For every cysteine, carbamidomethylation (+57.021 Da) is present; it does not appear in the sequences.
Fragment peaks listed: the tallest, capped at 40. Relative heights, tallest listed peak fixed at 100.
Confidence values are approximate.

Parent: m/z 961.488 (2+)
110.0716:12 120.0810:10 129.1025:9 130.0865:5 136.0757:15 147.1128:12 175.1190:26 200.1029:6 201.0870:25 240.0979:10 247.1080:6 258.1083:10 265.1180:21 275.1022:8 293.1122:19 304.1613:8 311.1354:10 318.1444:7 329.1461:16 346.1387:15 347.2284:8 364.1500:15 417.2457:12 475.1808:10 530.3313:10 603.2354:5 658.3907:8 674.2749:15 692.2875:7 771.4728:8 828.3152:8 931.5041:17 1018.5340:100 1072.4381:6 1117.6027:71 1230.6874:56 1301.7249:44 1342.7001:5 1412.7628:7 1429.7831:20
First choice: EYAEQALVSCLQLLER [99%]
PTMs: only the fixed ones; Monoisotopic mass: 1920.9615 Da; Share of listed intensity explained: 87%; Bonds covered: 14 of 15; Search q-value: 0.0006; Neutral mass: 1920.961 Da
Assigned peaks: y8 = 1018.53; y9 = 1117.60; y10 = 1230.69; y11 = 1301.72; y1 = 175.12; int(AE) = 201.09; a2 = 265.12; y12 = 1429.78; b2 = 293.11; y7 = 931.50; int(AEQ) = 329.15; b3-H2O = 346.14; b6-H2O = 674.27; Y immonium = 136.08; b3 = 364.15; y3 = 417.25; int(EQ-H2O) = 240.10; b4-H2O = 475.18; int(EQ) = 258.11; int(AEQ-H2O) = 311.14; y4 = 530.33; y2 = 304.16; y6 = 771.47; y5 = 658.39; b2-H2O = 275.10; y12-NH3 = 1412.76; b6 = 692.29; int(QA) = 200.10; b5-H2O = 603.24

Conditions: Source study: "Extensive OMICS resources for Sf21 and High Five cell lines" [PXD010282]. Species in the dataset: Spodoptera frugiperda and Trichoplusia ni. The sample: strain: Sf21; material: cells; extract: tryptic peptides, high pH reversed-phase prefractionated; method: MaxQuant Andromeda peak list, HCD FTMS. Protease used: trypsin. The software merged each recognised isotope cluster into one peak at charge 1.